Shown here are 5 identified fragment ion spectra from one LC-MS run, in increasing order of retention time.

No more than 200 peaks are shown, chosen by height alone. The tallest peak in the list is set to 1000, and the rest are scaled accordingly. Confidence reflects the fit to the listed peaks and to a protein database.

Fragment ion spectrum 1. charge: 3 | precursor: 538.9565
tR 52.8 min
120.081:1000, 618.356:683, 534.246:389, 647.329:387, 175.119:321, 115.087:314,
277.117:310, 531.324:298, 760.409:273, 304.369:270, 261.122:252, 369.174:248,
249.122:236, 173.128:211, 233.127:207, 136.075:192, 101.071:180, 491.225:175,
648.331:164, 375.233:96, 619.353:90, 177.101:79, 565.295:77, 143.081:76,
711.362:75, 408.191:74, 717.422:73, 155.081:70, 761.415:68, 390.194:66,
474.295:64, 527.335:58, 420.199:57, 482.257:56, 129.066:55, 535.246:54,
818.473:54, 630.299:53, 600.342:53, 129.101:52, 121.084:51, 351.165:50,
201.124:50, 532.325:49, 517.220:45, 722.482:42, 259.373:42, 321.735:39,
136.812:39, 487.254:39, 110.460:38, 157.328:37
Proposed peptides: {"FEIPYFTVSGVTVR": 0.99}
Precursor error: +1.4 ppm | Backbone bonds with an ion: 8 of 13
What each peak is: 175.119 y1 +R | 375.233 y3 +TV | 531.324 y5 +GV | 618.356 y6 +S | 717.422 y7 +V | 818.473 y8 +T | 277.117 b2 +FE | 487.254 b4 +IP | 600.342 y6-18 | 249.122 a2 | 173.128 int. TV-28 | 201.124 int. TV | 233.127 int. PY-28 | 261.122 int. PY | 408.191 int. PYF | 120.081 F immonium | 136.075 Y immonium | 121.084 F immonium+i | 532.325 y5+i

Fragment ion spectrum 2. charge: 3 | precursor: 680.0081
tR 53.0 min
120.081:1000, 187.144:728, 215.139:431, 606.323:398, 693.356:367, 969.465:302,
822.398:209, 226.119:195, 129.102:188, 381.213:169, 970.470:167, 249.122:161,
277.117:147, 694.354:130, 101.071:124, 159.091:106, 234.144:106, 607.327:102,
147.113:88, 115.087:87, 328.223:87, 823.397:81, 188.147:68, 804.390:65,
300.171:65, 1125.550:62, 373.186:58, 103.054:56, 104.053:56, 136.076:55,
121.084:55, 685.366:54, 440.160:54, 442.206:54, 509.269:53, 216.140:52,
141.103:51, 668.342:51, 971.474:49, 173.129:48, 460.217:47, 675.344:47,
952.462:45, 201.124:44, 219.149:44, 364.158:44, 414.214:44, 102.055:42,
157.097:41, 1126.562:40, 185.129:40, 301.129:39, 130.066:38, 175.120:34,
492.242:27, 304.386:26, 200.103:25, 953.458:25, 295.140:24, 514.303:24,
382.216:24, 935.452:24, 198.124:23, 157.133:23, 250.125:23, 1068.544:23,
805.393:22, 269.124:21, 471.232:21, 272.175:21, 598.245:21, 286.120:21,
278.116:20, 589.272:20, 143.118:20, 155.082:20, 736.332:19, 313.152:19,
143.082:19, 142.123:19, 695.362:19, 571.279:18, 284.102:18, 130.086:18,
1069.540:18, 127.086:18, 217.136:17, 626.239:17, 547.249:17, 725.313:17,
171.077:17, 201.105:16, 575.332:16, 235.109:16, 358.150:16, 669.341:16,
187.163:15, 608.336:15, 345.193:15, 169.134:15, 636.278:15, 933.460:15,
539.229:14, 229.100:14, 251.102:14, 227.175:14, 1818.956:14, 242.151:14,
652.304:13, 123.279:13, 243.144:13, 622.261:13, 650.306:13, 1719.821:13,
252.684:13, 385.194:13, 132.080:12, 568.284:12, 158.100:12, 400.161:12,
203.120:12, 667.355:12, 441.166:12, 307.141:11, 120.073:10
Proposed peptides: {"TIIWNGPMGVFESPQFSK": 0.99}
Precursor error: -0.3 ppm | Backbone bonds with an ion: 14 of 17
What each peak is: 147.113 y1 +K | 234.144 y2 +S | 381.213 y3 +F | 509.269 y4 +Q | 606.323 y5 +P | 693.356 y6 +S | 822.398 y7 +E | 969.465 y8 +F | 1068.544 y9 +V | 1125.550 y10 +G | 215.139 b2 +TI | 328.223 b3 +I | 514.303 b4 +W | 685.366 b6 +NG | 129.102 y1-18 | 130.086 y1-17 | 492.242 y4-17 | 675.344 y6-18 | 804.390 y7-18 | 667.355 b6-18 | 668.342 b6-17 | 952.462 b9-18 | 187.144 a2 | 127.086 int. GP-28 | 155.082 int. GP | 157.097 int. GV | 198.124 int. PQ-28 | 201.105 int. PM-28 | 226.119 int. PQ | 227.175 int. II | 229.100 int. PM | 235.109 int. FS | 249.122 int. FE-28 | 269.124 int. NGP | 272.175 int. IW-28 | 277.117 int. FE | 286.120 int. GPM | 295.140 int. SPQ-18 | 300.171 int. IW | 301.129 int. WN | 313.152 int. SPQ | 358.150 int. WNG | 373.186 int. PQF | 414.214 int. IWN | 460.217 int. SPQF | 471.232 int. IWNG | 101.071 Q immonium | 102.055 E immonium | 104.053 M immonium | 120.081 F immonium | 159.091 W immonium | 121.084 F immonium+i | 158.100 int. GV+i | 188.147 a2+i | 216.140 b2+i | 250.125 int. FE-28+i | 382.216 y3+i | 607.327 y5+i | 608.336 y5+2i | 669.341 b6-17+i | 694.354 y6+i | 695.362 y6+2i | 805.393 y7-18+i | 823.397 y7+i | 953.458 b9-18+i | 970.470 y8+i | 971.474 y8+2i | 1069.540 y9+i | 1126.562 y10+i

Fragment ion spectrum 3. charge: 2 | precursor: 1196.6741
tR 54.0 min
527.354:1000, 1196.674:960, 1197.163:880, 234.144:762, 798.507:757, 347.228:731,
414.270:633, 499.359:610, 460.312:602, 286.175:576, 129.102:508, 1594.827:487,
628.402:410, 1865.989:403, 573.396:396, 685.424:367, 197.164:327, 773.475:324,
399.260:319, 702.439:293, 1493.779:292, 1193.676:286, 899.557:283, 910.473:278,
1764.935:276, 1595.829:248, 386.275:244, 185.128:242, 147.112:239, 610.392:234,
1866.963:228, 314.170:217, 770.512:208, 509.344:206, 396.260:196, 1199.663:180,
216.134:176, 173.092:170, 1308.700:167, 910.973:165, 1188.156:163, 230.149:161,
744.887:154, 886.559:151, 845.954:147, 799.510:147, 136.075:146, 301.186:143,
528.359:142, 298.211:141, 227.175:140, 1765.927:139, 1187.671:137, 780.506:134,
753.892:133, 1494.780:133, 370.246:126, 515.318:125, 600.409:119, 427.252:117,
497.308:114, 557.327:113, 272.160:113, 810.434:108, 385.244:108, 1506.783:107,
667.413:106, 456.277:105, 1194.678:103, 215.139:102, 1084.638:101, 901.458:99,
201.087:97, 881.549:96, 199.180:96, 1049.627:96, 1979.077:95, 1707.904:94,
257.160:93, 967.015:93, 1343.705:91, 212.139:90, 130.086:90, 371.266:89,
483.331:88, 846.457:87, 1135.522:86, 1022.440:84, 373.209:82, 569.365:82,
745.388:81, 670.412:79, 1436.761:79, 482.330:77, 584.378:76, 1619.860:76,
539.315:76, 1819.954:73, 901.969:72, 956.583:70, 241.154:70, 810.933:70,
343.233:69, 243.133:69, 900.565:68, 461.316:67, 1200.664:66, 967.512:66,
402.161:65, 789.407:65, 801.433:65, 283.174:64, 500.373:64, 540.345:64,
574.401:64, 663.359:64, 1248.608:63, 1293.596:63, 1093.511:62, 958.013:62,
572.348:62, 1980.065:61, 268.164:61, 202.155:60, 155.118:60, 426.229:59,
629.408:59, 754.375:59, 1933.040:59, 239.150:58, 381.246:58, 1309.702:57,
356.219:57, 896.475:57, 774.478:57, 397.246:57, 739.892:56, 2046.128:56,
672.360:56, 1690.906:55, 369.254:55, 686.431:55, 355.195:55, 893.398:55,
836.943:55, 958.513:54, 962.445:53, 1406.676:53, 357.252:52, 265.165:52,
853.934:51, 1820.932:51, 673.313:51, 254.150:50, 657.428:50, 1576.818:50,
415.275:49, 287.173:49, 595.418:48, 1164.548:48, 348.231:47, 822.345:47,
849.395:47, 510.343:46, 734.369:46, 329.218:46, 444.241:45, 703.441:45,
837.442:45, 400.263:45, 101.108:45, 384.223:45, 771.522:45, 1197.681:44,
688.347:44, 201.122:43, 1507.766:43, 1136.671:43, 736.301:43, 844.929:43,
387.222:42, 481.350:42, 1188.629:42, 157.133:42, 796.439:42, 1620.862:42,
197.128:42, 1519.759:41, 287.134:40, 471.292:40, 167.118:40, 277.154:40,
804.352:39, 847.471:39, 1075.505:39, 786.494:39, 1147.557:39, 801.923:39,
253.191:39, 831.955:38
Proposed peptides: {"KTALITGITGQDGSYLAELLLSK": 0.99}
Precursor error: +3.2 ppm | Backbone bonds with an ion: 20 of 22
What each peak is: 147.112 y1 +K | 234.144 y2 +S | 347.228 y3 +L | 460.312 y4 +L | 573.396 y5 +L | 702.439 y6 +E | 773.475 y7 +A | 886.559 y8 +L | 1049.627 y9 +Y | 1193.676 y11 +GS | 1308.700 y12 +D | 1436.761 y13 +Q | 1493.779 y14 +G | 1594.827 y15 +T | 1707.904 y16 +I | 1764.935 y17 +G | 1865.989 y18 +T | 1979.077 y19 +I | 230.149 b2 +KT | 301.186 b3 +A | 414.270 b4 +L | 527.354 b5 +I | 628.402 b6 +T | 685.424 b7 +G | 798.507 b8 +I | 899.557 b9 +T | 956.583 b10 +G | 1084.638 b11 +Q | 1199.663 b12 +D | 1343.705 b14 +GS | 672.360 b14(2+) | 1506.783 b15 +Y | 753.892 b15(2+) | 1619.860 b16 +L | 810.434 b16(2+) | 1690.906 b17 +A | 845.954 b17(2+) | 1819.954 b18 +E | 910.473 b18(2+) | 1933.040 b19 +L | 967.015 b19(2+) | 129.102 y1-18 | 130.086 y1-17 | 216.134 y2-18 | 329.218 y3-18 | 1576.818 y15-18 | 789.407 y15-17(2+) | 212.139 b2-18 | 283.174 b3-18 | 396.260 b4-18 | 397.246 b4-17 | 509.344 b5-18 | 610.392 b6-18 | 667.413 b7-18 | 881.549 b9-18 | 663.359 b14-18(2+) | 744.887 b15-18(2+) | 801.433 b16-18(2+) | 801.923 b16-17(2+) | 836.943 b17-18(2+) | 958.013 b19-18(2+) | 101.108 a1 | 202.155 a2 | 386.275 a4 | 499.359 a5 | 600.409 a6 | 657.428 a7 | 770.512 a8 | 1187.671 parent-18(2+) | 1188.156 parent-17(2+) | 1196.674 parent(2+) | 157.133 int. AL-28 | 173.092 int. TA | 185.128 int. AL | 197.128 int. IT-18 | 199.180 int. LI-28 | 201.087 int. AE | 201.122 int. LS | 215.139 int. IT | 227.175 int. LI | 243.133 int. EL | 254.150 int. ITG-18 | 268.164 int. TAL-18 | 272.160 int. ITG | 277.154 int. YL | 286.175 int. TAL | 287.134 int. TGQ | 298.211 int. ALI | 314.170 int. LAE | 356.219 int. ELL | 373.209 int. TGIT | 385.244 int. LITG | 399.260 int. TALI | 402.161 int. TGQD | 427.252 int. LAEL | 136.075 Y immonium | 348.231 y3+i | 400.263 int. TALI+i | 415.275 b4+i | 461.316 y4+i | 510.343 b5-18+i | 528.359 b5+i | 574.401 y5+i | 629.408 b6+i | 686.431 b7+i | 703.441 y6+i | 745.388 b15-18(2+)+i | 774.478 y7+i | 799.510 b8+i | 810.933 b16(2+)+i | 837.442 b17-18(2+)+i | 846.457 b17(2+)+i | 900.565 b9+i | 910.973 b18(2+)+i | 958.513 b19-18(2+)+i | 967.512 b19(2+)+i | 1194.678 y11+i | 1200.664 b12+i | 1309.702 y12+i | 1494.780 y14+i | 1595.829 y15+i | 1620.862 b16+i | 1765.927 y17+i | 1980.065 y19+i

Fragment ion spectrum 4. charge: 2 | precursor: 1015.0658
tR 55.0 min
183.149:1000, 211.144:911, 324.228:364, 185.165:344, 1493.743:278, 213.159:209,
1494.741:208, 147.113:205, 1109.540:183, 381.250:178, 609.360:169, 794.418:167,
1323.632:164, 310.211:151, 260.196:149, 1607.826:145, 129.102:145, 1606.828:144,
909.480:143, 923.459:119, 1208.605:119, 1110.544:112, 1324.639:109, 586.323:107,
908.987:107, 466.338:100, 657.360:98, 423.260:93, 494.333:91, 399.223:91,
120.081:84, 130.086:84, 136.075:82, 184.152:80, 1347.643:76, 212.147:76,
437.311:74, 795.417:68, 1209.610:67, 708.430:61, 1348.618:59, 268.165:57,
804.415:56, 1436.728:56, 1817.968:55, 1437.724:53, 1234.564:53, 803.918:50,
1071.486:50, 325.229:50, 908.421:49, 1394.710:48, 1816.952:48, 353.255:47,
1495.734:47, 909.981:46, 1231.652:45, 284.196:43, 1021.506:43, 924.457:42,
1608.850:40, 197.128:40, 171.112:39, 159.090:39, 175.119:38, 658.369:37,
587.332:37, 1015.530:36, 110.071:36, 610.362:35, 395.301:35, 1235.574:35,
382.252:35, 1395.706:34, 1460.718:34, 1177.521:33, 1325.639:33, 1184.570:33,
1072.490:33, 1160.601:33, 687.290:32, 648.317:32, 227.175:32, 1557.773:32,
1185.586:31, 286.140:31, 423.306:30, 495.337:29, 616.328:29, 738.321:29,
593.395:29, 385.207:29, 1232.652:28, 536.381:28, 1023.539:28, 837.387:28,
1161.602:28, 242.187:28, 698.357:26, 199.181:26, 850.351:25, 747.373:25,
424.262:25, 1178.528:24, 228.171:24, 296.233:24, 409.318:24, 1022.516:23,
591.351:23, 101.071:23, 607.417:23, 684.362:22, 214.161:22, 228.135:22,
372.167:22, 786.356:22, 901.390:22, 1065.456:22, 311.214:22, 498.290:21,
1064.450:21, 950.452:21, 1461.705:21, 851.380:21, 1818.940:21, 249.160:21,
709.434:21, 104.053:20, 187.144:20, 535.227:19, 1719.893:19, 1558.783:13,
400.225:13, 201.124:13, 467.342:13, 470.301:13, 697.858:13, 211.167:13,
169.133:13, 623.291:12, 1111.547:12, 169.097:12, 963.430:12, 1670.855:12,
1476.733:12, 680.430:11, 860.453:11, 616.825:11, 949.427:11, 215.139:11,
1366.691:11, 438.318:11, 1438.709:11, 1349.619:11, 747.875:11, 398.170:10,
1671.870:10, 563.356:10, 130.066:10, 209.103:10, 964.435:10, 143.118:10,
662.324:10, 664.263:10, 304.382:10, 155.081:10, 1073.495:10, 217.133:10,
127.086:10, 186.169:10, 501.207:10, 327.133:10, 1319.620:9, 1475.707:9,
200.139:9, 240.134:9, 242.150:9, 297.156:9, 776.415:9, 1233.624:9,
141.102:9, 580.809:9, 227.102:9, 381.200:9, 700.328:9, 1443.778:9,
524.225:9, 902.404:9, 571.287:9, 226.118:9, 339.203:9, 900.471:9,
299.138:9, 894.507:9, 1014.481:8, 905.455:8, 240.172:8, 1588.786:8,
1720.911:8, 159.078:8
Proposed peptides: {"LVPILGLDVWEHAYYLK": 0.99}
Precursor error: +4.2 ppm | Backbone bonds with an ion: 15 of 16
What each peak is: 147.113 y1 +K | 260.196 y2 +L | 423.260 y3 +Y | 586.323 y4 +Y | 657.360 y5 +A | 794.418 y6 +H | 923.459 y7 +E | 1109.540 y8 +W | 1208.605 y9 +V | 1323.632 y10 +D | 662.324 y10(2+) | 1436.728 y11 +L | 1493.743 y12 +G | 747.373 y12(2+) | 1606.828 y13 +L | 803.918 y13(2+) | 1719.893 y14 +I | 860.453 y14(2+) | 1816.952 y15 +P | 908.987 y15(2+) | 213.159 b2 +LV | 310.211 b3 +P | 536.381 b5 +IL | 593.395 b6 +G | 1443.778 b13 | 129.102 y1-18 | 130.086 y1-17 | 242.187 y2-18 | 905.455 y7-18 | 1476.733 y12-17 | 900.471 y15-17(2+) | 185.165 a2 | 284.196 int. ILG | 286.140 int. GLD | 324.228 int. PIL | 372.167 int. HAY | 381.250 int. PILG | 385.207 int. GLDV | 398.170 int. AYY | 399.223 int. LGLD | 494.333 int. PILGL | 501.207 int. EHAY | 524.225 int. WEHA | 535.227 int. HAYY | 609.360 int. PILGLD | 110.071 H immonium | 136.075 Y immonium | 159.090 W immonium | 186.169 a2+i | 214.161 b2+i | 311.214 b3+i | 325.229 int. PIL+i | 382.252 int. PILG+i | 400.225 int. LGLD+i | 424.262 y3+i | 495.337 int. PILGL+i | 610.362 int. PILGLD+i | 658.369 y5+i | 747.875 y12(2+)+i | 795.417 y6+i | 804.415 y13(2+)+i | 924.457 y7+i | 1110.544 y8+i | 1111.547 y8+2i | 1209.610 y9+i | 1324.639 y10+i | 1325.639 y10+2i | 1437.724 y11+i | 1494.741 y12+i | 1495.734 y12+2i | 1607.826 y13+i | 1817.968 y15+i

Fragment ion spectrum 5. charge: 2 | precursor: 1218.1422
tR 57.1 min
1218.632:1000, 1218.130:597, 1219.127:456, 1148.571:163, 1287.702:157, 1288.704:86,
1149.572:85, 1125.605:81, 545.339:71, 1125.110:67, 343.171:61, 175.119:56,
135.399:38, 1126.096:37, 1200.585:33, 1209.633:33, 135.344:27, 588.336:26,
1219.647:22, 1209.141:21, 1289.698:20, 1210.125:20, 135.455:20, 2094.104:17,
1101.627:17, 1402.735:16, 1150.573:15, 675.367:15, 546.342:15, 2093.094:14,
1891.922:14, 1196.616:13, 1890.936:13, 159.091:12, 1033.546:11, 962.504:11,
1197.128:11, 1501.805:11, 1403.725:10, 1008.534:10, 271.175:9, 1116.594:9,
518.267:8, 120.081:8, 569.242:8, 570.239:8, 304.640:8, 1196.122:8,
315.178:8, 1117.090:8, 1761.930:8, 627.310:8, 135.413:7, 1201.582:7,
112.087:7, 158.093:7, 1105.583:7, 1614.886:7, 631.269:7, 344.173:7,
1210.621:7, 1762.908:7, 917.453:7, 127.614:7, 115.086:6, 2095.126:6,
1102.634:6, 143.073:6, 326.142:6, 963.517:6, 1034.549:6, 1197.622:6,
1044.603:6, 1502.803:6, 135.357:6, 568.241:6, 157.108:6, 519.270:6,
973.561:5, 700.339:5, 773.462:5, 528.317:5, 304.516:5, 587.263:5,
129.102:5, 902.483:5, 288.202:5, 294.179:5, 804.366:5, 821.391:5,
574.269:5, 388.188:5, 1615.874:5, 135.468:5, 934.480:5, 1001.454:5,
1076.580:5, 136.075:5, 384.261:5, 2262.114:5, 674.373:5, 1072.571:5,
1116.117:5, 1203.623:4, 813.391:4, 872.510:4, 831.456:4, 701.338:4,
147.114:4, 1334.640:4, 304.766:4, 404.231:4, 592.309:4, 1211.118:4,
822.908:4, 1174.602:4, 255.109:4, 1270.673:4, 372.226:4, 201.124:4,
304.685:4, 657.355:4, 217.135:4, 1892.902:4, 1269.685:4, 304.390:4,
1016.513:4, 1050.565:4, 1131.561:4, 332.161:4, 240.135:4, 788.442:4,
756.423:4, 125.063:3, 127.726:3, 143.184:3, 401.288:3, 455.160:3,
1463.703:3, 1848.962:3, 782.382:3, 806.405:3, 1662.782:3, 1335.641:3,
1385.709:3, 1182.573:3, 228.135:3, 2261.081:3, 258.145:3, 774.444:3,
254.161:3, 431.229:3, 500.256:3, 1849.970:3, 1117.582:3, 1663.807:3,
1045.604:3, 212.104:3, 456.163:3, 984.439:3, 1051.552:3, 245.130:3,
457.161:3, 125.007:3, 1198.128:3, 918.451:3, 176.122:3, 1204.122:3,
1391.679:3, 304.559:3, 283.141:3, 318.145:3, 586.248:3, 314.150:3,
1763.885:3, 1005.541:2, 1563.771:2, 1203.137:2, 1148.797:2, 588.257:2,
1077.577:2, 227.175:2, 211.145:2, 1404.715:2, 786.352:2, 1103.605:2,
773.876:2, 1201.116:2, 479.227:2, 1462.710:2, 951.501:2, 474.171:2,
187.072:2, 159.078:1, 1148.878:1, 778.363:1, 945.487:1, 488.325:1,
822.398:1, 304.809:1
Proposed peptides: {"ADRPFSFLVDWGATVVEGSLLR": 0.99}
Precursor error: +2.2 ppm | Backbone bonds with an ion: 19 of 21
What each peak is: 175.119 y1 +R | 288.202 y2 +L | 401.288 y3 +L | 488.325 y4 +S | 545.339 y5 +G | 674.373 y6 +E | 773.462 y7 +V | 872.510 y8 +V | 973.561 y9 +T | 1044.603 y10 +A | 1101.627 y11 +G | 1287.702 y12 +W | 1402.735 y13 +D | 1501.805 y14 +V | 1614.886 y15 +L | 1761.930 y16 +F | 1848.962 y17 +S | 2093.094 y19 +PF | 1125.110 y20(2+) +R | 187.072 b2 +AD | 343.171 b3 +R | 821.391 b7 | 934.480 b8 +L | 1033.546 b9 +V | 1148.571 b10 +D | 1334.640 b11 +W | 1391.679 b12 +G | 1462.710 b13 +A | 1563.771 b14 +T | 782.382 b14(2+) | 1890.936 b17 +VVE | 157.108 y1-18 | 158.093 y1-17 | 271.175 y2-17 | 384.261 y3-17 | 528.317 y5-17 | 657.355 y6-17 | 756.423 y7-17 | 1269.685 y12-18 | 1270.673 y12-17 | 1385.709 y13-17 | 1116.117 y20-18(2+) | 1116.594 y20-17(2+) | 326.142 b3-17 | 804.366 b7-17 | 917.453 b8-17 | 1016.513 b9-17 | 1131.561 b10-17 | 773.876 b14-17(2+) | 822.908 b15-18(2+) | 159.078 a2 | 315.178 a3 | 1209.141 parent-18(2+) | 1218.130 parent(2+) | 201.124 int. TV | 217.135 int. PF-28 | 227.175 int. LL | 240.135 int. GSL-18 | 245.130 int. PF | 254.161 int. RP | 258.145 int. GSL | 314.150 int. PFS-18 | 332.161 int. PFS | 479.227 int. PFSF | 592.309 int. PFSFL | 112.087 R-17 immonium | 120.081 F immonium | 159.091 W immonium | 176.122 y1+i | 344.173 b3+i | 546.342 y5+i | 822.398 b7+i | 918.451 b8-17+i | 1034.549 b9+i | 1045.604 y10+i | 1102.634 y11+i | 1117.090 y20-17(2+)+i | 1117.582 y20-17(2+)+2i | 1125.605 y20(2+)+i | 1126.096 y20(2+)+2i | 1149.572 b10+i | 1150.573 b10+2i | 1209.633 parent-18(2+)+i | 1210.125 parent-18(2+)+2i | 1210.621 parent-18(2+)+3i | 1218.632 parent(2+)+i | 1219.127 parent(2+)+2i | 1288.704 y12+i | 1289.698 y12+2i | 1335.641 b11+i | 1502.803 y14+i | 1849.970 y17+i | 2094.104 y19+i

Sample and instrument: Species sampled: Prorocentrum donghaiense. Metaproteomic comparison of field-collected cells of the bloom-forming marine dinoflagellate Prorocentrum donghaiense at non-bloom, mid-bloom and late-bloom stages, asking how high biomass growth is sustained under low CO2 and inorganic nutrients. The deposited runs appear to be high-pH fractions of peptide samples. Experimental condition: material: cells (field phytoplankton); setting: coastal sea, dinoflagellate bloom area; extract: tryptic peptides, high-pH reversed-phase fraction. Digestion enzyme: trypsin. Instrument: Q Exactive HF; fragmentation: HCD.